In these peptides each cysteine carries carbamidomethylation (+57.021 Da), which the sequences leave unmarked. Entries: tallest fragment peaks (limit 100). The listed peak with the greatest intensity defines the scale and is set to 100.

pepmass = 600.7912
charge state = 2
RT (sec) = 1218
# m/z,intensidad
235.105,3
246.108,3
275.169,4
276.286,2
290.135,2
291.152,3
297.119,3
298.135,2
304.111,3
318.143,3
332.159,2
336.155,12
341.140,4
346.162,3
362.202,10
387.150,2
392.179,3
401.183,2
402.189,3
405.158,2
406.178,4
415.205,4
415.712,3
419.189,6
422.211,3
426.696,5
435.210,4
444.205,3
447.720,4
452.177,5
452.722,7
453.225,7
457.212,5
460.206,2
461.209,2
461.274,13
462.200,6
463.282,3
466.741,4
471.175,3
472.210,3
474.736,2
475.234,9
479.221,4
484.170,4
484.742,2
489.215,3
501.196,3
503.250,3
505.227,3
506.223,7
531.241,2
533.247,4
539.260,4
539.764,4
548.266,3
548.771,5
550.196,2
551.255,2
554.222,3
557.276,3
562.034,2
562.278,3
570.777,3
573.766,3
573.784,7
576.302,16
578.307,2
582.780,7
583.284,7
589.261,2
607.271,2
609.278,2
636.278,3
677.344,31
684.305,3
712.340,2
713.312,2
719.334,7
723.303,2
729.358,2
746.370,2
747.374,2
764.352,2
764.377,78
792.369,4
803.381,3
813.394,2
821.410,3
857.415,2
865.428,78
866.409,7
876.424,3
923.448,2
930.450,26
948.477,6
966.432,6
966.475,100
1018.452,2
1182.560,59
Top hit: SFTTSTDVSGAK (prob. 99%)
Chemical formula: C50H81N13O21; Calculated mass: 1199.5670 Da; Precursor mass error: +0.7 ppm; Explained intensity: 54%; Organism: Flavobacterium johnsoniae; Measured neutral mass: 1199.568 Da
Matched peaks: 235.11 = b2, 275.17 = y3, 290.14 = internal-TTS, 304.11 = internal-STD, 318.14 = b3-H2O, 336.16 = b3, 362.20 = y4, 419.19 = b4-H2O, 461.27 = y5, 474.74 = y10-H2O++, 475.23 = y10-NH3++, 506.22 = b5-H2O, 548.27 = y11-H2O++, 548.77 = y11-NH3++, 557.28 = y11++, 576.30 = y6, 607.27 = b6-H2O, 677.34 = y7, 746.37 = y8-H2O, 764.38 = y8, 865.43 = y9, 948.48 = y10-H2O, 966.48 = y10

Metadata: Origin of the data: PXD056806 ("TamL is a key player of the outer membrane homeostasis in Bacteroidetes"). Species of origin: Flavobacterium johnsoniae. Digest: trypsin. Spectra from timsTOF Pro.